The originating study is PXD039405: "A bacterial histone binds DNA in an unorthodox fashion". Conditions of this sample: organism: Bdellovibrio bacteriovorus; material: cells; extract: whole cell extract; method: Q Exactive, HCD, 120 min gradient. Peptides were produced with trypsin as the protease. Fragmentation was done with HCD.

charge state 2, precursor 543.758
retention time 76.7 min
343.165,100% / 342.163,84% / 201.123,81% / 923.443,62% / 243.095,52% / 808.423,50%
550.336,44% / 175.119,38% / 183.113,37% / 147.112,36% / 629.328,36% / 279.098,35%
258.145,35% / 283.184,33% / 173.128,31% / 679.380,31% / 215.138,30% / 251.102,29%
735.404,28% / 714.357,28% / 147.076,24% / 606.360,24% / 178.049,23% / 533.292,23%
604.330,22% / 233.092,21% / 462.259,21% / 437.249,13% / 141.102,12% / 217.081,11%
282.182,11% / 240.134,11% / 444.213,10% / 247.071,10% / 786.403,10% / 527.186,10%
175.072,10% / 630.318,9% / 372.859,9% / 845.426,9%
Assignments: y1+ (175.119) | a2+ (251.102) | b2+ (279.098) | y3+ (437.249) | y4+ (550.336) | y5+ (679.380) | y6+ (808.423) | y7+ (923.443)
Sequence: YDEELYVR
Estimated probability: 99%
Mods: none
Explained intensity: 25%
Precursor neutral mass: 1085.501 Da